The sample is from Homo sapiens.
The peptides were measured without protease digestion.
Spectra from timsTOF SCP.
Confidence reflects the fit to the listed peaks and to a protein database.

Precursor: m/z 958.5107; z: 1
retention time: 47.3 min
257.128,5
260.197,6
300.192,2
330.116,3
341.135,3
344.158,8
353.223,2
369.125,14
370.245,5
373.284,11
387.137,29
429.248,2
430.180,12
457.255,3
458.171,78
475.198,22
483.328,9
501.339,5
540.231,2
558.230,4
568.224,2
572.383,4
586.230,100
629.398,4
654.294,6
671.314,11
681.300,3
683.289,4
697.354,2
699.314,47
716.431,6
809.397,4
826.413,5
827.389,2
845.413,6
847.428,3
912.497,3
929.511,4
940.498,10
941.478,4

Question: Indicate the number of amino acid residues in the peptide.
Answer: Length: 9 residues.

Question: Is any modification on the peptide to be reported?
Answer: Yes (cyclisation to pyroglutamate on the N-terminus).

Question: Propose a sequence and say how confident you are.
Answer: [-17.0265]-QMSGAQIKI
Reliability: 99%

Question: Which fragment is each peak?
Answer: internal-GAQ (257.13); y2 (260.20); b3 (330.12); internal-SGAQ (344.16); b4-H2O (369.13); internal-QIK (370.25); y3 (373.28); b4 (387.14); a5 (430.18); b5 (458.17); y4-H2O (483.33); y4 (501.34); a6 (558.23); b6-H2O (568.22); y5 (572.38); b6 (586.23); y6 (629.40); a7 (671.31); b7-H2O (681.30); b7 (699.31); y7 (716.43); b8-H2O (809.40); precursor-H2O (940.50); precursor-NH3 (941.48)

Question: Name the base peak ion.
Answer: m/z 586.230 = b6; the first 6 residues (QMSGAQ), charge 1+.

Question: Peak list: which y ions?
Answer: y2, y3, y4, y5, y6 and y7.

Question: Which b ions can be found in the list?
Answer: b3, b4, b5, b6 and b7.